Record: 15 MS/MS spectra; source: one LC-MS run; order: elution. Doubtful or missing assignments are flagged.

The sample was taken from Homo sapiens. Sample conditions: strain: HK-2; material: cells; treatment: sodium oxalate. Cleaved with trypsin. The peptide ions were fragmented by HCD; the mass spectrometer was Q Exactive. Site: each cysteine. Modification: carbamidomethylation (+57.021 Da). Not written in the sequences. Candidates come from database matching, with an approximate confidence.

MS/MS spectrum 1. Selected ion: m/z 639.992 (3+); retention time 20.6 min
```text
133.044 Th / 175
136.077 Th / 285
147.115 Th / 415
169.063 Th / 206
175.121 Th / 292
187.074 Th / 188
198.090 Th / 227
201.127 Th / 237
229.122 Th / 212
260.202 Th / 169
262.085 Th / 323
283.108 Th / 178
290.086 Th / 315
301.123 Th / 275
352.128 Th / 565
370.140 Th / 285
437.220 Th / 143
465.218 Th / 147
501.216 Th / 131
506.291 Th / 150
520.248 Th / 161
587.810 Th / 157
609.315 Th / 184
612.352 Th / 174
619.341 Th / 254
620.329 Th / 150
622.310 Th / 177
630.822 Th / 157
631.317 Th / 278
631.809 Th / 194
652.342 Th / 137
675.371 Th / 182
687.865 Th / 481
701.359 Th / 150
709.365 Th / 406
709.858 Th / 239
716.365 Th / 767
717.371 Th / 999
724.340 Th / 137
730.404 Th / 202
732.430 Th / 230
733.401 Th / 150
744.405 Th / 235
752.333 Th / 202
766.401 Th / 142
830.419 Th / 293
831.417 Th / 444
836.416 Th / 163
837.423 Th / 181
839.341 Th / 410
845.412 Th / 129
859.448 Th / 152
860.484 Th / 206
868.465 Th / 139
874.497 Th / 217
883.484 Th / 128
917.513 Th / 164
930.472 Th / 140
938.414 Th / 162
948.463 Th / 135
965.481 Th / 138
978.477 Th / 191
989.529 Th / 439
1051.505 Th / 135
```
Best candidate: no peptide assigned

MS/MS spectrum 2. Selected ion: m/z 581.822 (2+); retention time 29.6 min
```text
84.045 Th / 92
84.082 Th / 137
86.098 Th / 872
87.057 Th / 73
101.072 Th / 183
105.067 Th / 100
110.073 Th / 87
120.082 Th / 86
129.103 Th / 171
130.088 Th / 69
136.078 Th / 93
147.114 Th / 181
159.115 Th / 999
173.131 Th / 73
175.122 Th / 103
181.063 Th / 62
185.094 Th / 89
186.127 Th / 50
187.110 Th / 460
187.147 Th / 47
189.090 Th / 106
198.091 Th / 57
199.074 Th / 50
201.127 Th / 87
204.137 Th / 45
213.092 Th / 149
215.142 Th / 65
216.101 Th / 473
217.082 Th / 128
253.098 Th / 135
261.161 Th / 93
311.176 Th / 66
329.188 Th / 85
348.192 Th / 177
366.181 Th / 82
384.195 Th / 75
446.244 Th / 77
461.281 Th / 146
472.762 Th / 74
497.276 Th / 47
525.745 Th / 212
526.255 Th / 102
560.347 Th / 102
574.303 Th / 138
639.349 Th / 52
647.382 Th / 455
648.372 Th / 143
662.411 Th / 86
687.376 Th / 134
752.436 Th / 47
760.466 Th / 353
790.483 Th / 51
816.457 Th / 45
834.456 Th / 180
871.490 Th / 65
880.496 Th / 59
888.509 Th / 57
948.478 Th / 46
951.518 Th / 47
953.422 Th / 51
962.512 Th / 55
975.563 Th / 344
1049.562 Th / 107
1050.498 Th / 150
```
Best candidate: ISQFLQAAER (good)
Ion assignments: 175.122 -> y1 | 446.244 -> y4 | 574.303 -> y5 | 834.456 -> y7 | 962.512 -> y8 | 1049.562 -> y9 | 201.127 -> b2 | 329.188 -> b3 | 816.457 -> y7-H2O | 472.762 -> y8-H2O^2 | 311.176 -> b3-H2O | 173.131 -> a2 | 84.045 -> imm E-H2O | 86.098 -> imm L/I | 101.072 -> imm Q | 120.082 -> imm F

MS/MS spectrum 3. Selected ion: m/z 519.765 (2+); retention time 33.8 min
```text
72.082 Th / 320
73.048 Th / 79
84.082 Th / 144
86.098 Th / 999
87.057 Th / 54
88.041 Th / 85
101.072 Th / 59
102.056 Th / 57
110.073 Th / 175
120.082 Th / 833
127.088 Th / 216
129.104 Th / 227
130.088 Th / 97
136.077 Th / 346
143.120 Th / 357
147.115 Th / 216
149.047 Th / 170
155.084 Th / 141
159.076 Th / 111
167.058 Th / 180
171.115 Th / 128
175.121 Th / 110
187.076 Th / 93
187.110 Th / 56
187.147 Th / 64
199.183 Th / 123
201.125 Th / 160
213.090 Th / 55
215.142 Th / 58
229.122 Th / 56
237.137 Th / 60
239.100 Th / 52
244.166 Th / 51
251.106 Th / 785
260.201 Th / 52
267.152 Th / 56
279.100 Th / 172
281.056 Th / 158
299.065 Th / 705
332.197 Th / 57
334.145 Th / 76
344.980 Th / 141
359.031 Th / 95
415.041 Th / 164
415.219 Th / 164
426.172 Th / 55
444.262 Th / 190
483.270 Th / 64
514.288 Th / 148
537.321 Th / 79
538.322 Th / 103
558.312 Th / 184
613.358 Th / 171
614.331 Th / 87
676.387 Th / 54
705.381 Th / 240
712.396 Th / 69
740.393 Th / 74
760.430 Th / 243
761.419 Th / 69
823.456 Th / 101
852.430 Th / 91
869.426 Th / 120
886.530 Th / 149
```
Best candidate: DYFVVHMK (fair)
Ion assignments: 147.115 -> y1 | 415.219 -> y3 | 514.288 -> y4 | 613.358 -> y5 | 760.430 -> y6 | 279.100 -> b2 | 426.172 -> b3 | 129.104 -> y1-H2O | 130.088 -> y1-NH3 | 88.041 -> a1 | 251.106 -> a2 | 72.082 -> imm V | 84.082 -> imm K-NH3 | 110.073 -> imm H | 120.082 -> imm F | 136.077 -> imm Y

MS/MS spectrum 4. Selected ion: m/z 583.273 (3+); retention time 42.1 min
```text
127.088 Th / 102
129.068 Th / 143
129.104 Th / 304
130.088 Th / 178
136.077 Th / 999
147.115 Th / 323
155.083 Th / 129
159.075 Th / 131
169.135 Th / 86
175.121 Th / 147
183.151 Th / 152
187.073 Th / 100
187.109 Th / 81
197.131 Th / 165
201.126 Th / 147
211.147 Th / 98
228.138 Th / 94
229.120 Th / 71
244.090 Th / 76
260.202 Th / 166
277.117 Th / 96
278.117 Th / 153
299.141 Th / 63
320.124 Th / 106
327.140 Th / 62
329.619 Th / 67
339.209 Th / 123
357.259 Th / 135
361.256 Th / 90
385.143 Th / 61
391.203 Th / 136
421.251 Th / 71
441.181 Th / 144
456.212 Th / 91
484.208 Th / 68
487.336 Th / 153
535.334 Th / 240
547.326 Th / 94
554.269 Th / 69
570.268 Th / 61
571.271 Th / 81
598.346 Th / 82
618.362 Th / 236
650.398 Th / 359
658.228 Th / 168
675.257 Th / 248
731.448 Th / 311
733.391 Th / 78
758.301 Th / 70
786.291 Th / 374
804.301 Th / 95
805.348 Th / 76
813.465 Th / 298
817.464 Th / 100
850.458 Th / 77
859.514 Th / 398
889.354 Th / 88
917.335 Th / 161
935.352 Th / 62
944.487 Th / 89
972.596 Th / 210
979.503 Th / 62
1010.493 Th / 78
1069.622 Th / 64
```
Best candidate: ECDRDQMYYNLLK (good)
Ion assignments: 147.115 -> y1 | 260.202 -> y2 | 487.336 -> y4 | 650.398 -> y5 | 813.465 -> y6 | 804.301 -> b6 | 935.352 -> b7 | 129.104 -> y1-H2O | 130.088 -> y1-NH3 | 658.228 -> b5-H2O | 329.619 -> b5-H2O^2 | 786.291 -> b6-H2O | 917.335 -> b7-H2O | 391.203 -> internal YNL | 441.181 -> internal YYN | 554.269 -> internal YYNL | 136.077 -> imm Y

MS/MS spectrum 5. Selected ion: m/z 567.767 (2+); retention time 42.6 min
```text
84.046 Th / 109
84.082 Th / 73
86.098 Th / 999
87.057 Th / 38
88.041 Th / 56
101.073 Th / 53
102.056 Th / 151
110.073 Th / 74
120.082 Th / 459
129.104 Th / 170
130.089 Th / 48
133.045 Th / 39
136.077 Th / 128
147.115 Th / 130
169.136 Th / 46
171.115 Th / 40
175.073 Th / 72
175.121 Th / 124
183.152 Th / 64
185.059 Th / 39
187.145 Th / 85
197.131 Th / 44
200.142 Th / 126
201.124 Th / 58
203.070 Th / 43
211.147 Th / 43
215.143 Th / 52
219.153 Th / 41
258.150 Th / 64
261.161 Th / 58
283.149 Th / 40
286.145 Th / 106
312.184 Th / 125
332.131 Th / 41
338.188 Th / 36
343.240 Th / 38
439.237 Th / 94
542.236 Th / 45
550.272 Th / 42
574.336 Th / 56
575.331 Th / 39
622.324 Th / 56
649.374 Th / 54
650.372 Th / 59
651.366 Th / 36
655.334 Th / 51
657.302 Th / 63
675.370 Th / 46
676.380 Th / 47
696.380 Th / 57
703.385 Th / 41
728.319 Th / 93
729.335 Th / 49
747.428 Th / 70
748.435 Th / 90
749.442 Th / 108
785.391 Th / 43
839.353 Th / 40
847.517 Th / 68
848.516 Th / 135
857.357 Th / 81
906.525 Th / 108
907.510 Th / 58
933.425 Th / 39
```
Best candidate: DSFYFVDNK (good)
Ion assignments: 147.115 -> y1 | 261.161 -> y2 | 622.324 -> y5 | 785.391 -> y6 | 203.070 -> b2 | 129.104 -> y1-H2O | 130.089 -> y1-NH3 | 185.059 -> b2-H2O | 332.131 -> b3-H2O | 88.041 -> a1 | 175.073 -> a2 | 84.082 -> imm K-NH3 | 87.057 -> imm N | 120.082 -> imm F | 136.077 -> imm Y

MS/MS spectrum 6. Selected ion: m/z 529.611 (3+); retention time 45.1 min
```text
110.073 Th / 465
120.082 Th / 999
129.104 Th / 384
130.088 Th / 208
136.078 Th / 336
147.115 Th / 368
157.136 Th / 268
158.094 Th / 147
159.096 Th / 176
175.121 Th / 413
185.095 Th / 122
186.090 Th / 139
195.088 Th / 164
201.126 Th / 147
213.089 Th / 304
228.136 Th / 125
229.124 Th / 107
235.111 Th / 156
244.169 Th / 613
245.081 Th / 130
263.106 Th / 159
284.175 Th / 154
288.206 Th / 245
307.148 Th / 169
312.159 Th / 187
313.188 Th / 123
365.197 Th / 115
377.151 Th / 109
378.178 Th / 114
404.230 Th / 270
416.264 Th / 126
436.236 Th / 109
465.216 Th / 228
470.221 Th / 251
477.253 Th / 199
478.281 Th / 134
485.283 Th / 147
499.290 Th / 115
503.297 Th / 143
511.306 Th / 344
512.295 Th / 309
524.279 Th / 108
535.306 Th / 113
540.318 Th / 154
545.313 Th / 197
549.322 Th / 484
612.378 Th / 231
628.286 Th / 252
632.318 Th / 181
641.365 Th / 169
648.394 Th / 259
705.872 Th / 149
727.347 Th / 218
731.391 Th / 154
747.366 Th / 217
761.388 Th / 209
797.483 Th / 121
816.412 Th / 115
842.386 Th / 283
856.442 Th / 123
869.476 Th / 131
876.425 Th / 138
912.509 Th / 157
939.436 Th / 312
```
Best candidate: GHIGIAVPDVYSACK (firm)
Ion assignments: 147.115 -> y1 | 307.148 -> y2 | 378.178 -> y3 | 465.216 -> y4 | 628.286 -> y5 | 727.347 -> y6 | 842.386 -> y7 | 939.436 -> y8 | 470.221 -> y8^2 | 195.088 -> b2 | 365.197 -> b4 | 478.281 -> b5 | 549.322 -> b6 | 648.394 -> b7 | 129.104 -> y1-H2O | 130.088 -> y1-NH3 | 312.159 -> internal VPD | 110.073 -> imm H | 136.078 -> imm Y

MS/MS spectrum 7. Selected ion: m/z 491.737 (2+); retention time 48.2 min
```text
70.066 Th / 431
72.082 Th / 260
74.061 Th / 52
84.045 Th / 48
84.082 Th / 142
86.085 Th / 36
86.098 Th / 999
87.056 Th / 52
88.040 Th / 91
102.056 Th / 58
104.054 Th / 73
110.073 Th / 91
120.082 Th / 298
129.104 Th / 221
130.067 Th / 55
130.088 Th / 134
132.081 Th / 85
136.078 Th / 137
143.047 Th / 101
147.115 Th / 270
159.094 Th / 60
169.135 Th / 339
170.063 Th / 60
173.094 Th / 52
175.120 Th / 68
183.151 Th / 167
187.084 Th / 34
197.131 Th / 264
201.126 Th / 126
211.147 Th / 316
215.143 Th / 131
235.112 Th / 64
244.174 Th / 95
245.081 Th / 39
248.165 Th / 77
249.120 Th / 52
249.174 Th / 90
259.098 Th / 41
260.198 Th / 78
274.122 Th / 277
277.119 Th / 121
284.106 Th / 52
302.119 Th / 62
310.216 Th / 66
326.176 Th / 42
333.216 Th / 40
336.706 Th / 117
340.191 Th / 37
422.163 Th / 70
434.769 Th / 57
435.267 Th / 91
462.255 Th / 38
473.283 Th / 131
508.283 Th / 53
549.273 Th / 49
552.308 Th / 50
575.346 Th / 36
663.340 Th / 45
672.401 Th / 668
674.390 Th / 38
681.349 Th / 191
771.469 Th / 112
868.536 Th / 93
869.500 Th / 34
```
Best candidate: DWEEYIK (tentative)
Ion assignments: 147.115 -> y1 | 260.198 -> y2 | 552.308 -> y4 | 681.349 -> y5 | 302.119 -> b2 | 129.104 -> y1-H2O | 130.088 -> y1-NH3 | 663.340 -> y5-H2O | 284.106 -> b2-H2O | 88.040 -> a1 | 274.122 -> a2 | 422.163 -> internal EEY | 84.045 -> imm E-H2O | 84.082 -> imm K-NH3 | 86.098 -> imm L/I | 102.056 -> imm E | 136.078 -> imm Y | 159.094 -> imm W

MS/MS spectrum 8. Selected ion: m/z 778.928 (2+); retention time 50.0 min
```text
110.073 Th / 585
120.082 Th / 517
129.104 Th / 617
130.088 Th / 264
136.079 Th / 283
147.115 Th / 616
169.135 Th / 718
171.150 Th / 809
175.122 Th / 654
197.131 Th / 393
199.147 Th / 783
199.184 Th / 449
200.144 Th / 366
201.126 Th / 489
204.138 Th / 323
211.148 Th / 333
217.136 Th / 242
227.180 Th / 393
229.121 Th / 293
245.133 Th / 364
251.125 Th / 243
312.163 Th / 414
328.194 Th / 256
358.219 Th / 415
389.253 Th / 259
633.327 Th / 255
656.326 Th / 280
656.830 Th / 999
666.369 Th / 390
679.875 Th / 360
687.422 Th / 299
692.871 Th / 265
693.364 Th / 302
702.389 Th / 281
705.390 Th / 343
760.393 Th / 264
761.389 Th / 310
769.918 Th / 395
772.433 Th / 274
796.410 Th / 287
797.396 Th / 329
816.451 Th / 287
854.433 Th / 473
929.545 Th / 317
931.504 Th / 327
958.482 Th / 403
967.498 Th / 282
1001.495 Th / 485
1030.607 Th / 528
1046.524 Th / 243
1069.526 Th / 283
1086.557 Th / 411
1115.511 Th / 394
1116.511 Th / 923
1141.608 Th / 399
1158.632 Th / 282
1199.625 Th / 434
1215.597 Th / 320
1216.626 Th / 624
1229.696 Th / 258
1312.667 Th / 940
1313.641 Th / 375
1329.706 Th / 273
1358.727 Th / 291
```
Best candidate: FPLIQTMHSNLAGK (good)
Ion assignments: 147.115 -> y1 | 204.138 -> y2 | 958.482 -> y9 | 1086.557 -> y10 | 1199.625 -> y11 | 705.390 -> y13^2 | 245.133 -> b2 | 358.219 -> b3 | 129.104 -> y1-H2O | 130.088 -> y1-NH3 | 1069.526 -> y10-NH3 | 633.327 -> b11-NH3^2 | 217.136 -> a2 | 769.918 -> p-H2O^2 | 110.073 -> imm H | 120.082 -> imm F

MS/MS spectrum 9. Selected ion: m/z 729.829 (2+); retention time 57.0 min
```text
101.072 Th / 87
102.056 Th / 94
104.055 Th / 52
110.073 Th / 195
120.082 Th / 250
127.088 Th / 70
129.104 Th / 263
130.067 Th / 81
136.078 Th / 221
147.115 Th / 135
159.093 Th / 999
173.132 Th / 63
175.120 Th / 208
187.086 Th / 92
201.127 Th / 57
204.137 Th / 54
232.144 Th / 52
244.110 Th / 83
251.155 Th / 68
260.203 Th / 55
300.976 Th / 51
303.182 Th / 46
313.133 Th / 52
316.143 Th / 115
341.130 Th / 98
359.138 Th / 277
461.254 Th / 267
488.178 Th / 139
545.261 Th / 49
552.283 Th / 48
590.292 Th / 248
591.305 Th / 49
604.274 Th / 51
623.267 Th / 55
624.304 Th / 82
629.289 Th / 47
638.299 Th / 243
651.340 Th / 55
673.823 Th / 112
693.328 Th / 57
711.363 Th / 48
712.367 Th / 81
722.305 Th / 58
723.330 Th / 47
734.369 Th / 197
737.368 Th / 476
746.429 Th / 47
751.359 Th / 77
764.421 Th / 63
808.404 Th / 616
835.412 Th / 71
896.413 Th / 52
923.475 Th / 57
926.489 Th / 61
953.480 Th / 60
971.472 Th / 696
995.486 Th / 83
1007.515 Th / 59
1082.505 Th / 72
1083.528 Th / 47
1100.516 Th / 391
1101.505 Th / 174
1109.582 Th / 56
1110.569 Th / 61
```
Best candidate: DGWEYAFEGTAGR (firm)
Ion assignments: 175.120 -> y1 | 232.144 -> y2 | 303.182 -> y3 | 461.254 -> y5 | 590.292 -> y6 | 737.368 -> y7 | 808.404 -> y8 | 971.472 -> y9 | 1100.516 -> y10 | 359.138 -> b3 | 1082.505 -> y10-H2O | 341.130 -> b3-H2O | 244.110 -> internal GW | 102.056 -> imm E | 120.082 -> imm F | 136.078 -> imm Y | 159.093 -> imm W

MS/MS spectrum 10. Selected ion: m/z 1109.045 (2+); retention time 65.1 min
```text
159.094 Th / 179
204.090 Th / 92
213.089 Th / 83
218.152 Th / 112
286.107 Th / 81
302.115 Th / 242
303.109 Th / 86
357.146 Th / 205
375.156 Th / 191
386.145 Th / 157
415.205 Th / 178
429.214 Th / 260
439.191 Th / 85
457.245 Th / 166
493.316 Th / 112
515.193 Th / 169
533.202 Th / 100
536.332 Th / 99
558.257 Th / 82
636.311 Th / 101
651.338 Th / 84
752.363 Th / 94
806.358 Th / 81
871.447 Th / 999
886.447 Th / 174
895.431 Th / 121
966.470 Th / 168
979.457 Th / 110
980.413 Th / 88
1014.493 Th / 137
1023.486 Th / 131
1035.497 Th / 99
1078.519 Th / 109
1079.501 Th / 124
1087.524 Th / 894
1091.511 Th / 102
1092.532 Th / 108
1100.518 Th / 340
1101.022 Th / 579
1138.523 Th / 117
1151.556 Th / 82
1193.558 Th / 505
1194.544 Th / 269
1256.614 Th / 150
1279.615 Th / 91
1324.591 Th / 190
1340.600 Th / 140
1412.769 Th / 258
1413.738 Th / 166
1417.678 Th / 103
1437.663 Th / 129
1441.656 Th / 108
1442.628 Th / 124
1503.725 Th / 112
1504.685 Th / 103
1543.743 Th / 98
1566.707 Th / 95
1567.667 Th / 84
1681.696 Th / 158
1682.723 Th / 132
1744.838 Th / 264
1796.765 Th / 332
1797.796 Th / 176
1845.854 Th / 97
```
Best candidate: IEWLESHQDADIEDFK[Carbamyl]AK (tentative)
Ion assignments: 218.152 -> y2 | 651.338 -> y5 | 1194.544 -> y10 | 429.214 -> b3 | 895.431 -> b7 | 1023.486 -> b8 | 1138.523 -> b9 | 1324.591 -> b11 | 1437.663 -> b12 | 1566.707 -> b13 | 1441.656 -> y12-H2O | 1442.628 -> y12-NH3 | 979.457 -> y16-NH3^2 | 1100.518 -> p-NH3^2 | 558.257 -> internal EWLE | 159.094 -> imm W | 1101.022 -> p-NH3^2 isotope

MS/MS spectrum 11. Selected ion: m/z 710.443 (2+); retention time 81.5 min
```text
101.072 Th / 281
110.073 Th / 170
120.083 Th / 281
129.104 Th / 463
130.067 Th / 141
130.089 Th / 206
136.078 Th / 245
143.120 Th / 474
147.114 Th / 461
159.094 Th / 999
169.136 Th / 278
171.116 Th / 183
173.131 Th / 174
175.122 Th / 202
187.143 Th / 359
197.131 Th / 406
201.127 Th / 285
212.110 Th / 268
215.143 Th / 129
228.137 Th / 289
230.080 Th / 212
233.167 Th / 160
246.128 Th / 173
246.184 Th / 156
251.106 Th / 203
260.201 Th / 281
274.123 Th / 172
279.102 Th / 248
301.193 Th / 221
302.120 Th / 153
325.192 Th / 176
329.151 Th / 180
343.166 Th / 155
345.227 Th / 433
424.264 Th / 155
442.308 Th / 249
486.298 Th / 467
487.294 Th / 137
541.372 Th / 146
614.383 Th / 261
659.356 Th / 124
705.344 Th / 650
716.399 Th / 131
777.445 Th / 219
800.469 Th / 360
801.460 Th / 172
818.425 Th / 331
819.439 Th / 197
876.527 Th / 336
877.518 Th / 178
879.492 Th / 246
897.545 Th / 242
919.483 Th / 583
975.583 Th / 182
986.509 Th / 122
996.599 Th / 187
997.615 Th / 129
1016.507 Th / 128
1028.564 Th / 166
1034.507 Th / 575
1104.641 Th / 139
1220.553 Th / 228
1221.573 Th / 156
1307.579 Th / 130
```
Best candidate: VPVQVQLDVPVVK (firm)
Ion assignments: 147.114 -> y1 | 246.184 -> y2 | 442.308 -> y4 | 541.372 -> y5 | 897.545 -> y8 | 996.599 -> y9 | 197.131 -> b2 | 424.264 -> b4 | 879.492 -> b8 | 129.104 -> y1-H2O | 130.089 -> y1-NH3 | 169.136 -> a2 | 101.072 -> imm Q

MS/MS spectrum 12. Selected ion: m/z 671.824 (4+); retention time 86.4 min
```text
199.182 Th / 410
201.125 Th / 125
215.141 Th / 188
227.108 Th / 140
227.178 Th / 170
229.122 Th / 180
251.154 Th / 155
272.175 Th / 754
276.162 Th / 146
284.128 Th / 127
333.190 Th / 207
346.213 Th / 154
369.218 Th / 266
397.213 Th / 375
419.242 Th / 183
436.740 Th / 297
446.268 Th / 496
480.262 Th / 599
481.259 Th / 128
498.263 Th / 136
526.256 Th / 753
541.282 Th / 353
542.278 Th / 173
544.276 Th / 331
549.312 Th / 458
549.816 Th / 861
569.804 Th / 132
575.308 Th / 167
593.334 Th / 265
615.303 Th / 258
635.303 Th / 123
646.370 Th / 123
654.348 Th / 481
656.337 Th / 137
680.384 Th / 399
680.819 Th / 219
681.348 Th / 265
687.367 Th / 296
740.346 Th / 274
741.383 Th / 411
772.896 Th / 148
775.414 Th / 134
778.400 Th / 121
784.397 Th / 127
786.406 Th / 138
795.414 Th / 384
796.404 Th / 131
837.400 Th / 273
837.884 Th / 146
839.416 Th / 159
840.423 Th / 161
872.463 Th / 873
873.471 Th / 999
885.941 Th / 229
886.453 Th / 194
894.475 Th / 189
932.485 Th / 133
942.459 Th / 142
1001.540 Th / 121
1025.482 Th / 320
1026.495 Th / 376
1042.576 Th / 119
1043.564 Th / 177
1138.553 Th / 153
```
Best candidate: HLEYYLLHCMPTDSQDSLFASR via the M+1 peak (good)
Ion assignments: 333.190 -> y3 | 480.262 -> y4 | 593.334 -> y5 | 680.384 -> y6 | 795.414 -> y7 | 251.154 -> b2 | 932.485 -> b7 | 615.303 -> b9^2 | 680.819 -> b10^2 | 837.400 -> b13^2

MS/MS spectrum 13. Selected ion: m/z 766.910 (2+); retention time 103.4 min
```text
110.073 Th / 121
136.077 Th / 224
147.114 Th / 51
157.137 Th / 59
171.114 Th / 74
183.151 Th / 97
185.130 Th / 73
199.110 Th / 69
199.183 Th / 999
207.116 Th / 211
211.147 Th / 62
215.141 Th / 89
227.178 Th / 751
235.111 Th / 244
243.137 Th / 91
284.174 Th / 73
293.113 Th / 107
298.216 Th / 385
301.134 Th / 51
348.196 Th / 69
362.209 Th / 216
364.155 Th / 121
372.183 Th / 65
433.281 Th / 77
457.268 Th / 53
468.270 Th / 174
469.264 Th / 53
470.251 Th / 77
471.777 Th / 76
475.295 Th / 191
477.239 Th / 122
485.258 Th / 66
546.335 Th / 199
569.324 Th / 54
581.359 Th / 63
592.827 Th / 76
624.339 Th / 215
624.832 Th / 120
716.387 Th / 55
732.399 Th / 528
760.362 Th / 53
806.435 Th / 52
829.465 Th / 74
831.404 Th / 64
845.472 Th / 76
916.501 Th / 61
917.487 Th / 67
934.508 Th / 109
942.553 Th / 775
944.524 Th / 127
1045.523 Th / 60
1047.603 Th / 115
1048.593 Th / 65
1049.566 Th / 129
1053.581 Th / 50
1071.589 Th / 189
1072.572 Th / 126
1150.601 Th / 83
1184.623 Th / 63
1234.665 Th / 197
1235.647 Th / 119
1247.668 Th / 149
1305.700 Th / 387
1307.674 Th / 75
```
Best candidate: DGLPTGYLFVWHK (good)
Ion assignments: 147.114 -> y1 | 284.174 -> y2 | 470.251 -> y3 | 569.324 -> y4 | 716.387 -> y5 | 829.465 -> y6 | 1049.566 -> y8 | 1150.601 -> y9 | 1247.668 -> y10 | 624.339 -> y10^2 | 1045.523 -> b10-H2O | 110.073 -> imm H | 136.077 -> imm Y

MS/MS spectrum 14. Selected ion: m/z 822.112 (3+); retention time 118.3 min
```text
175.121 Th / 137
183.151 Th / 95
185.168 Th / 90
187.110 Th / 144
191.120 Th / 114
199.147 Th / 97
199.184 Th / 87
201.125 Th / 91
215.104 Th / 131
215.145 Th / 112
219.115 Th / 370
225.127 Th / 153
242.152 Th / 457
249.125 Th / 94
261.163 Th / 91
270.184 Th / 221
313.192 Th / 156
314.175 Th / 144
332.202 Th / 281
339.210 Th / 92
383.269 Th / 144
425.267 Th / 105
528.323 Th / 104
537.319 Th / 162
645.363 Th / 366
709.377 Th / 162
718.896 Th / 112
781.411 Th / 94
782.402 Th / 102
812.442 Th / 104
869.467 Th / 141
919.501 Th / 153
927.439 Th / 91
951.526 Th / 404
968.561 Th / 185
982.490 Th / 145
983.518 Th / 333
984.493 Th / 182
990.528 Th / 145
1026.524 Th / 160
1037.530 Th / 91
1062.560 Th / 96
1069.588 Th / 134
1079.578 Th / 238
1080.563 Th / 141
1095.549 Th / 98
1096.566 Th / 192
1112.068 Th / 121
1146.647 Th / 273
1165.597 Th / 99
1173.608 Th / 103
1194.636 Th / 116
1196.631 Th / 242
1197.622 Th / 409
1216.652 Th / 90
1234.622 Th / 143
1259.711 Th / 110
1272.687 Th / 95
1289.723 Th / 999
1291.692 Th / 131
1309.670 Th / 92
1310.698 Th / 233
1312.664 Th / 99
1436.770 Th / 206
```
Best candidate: LQASVLDDWFPLQGGQGQVHLR (good)
Ion assignments: 175.121 -> y1 | 425.267 -> y3 | 951.526 -> y9 | 1079.578 -> y10 | 1289.723 -> y12 | 645.363 -> y12^2 | 1436.770 -> y13 | 718.896 -> y13^2 | 869.467 -> y15^2 | 983.518 -> y17^2 | 1112.068 -> y20^2 | 242.152 -> b2 | 313.192 -> b3 | 1062.560 -> y10-NH3 | 1272.687 -> y12-NH3 | 225.127 -> b2-NH3

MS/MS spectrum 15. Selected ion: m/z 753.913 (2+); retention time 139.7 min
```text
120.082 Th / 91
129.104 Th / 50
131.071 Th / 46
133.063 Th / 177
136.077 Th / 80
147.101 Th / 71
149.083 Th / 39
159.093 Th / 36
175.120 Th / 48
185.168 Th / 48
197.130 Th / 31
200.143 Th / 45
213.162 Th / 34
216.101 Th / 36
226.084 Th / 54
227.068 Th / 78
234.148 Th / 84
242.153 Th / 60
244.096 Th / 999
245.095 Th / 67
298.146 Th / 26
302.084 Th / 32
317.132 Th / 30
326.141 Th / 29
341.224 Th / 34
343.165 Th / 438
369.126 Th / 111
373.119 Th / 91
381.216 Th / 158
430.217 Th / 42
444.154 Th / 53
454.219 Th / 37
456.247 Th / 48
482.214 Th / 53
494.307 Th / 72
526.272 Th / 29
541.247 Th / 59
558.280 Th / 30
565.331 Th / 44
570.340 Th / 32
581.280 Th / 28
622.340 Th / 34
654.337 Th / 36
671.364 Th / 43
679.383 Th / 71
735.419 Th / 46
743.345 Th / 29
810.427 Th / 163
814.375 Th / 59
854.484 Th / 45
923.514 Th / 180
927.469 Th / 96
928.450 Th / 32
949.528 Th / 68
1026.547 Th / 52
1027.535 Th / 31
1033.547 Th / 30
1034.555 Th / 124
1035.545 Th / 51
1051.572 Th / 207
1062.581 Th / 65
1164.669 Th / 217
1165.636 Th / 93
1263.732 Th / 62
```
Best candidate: DQVIQLMNAIFSK (firm)
Ion assignments: 234.148 -> y2 | 381.216 -> y3 | 494.307 -> y4 | 679.383 -> y6 | 810.427 -> y7 | 923.514 -> y8 | 1051.572 -> y9 | 1164.669 -> y10 | 1263.732 -> y11 | 244.096 -> b2 | 343.165 -> b3 | 456.247 -> b4 | 129.104 -> y1-H2O | 1033.547 -> y9-H2O | 1034.555 -> y9-NH3 | 226.084 -> b2-H2O | 227.068 -> b2-NH3 | 326.141 -> b3-NH3 | 216.101 -> a2 | 185.168 -> internal VI-CO | 213.162 -> internal VI | 242.153 -> internal IQ | 317.132 -> internal MNA | 341.224 -> internal QVI | 430.217 -> internal LMNA | 120.082 -> imm F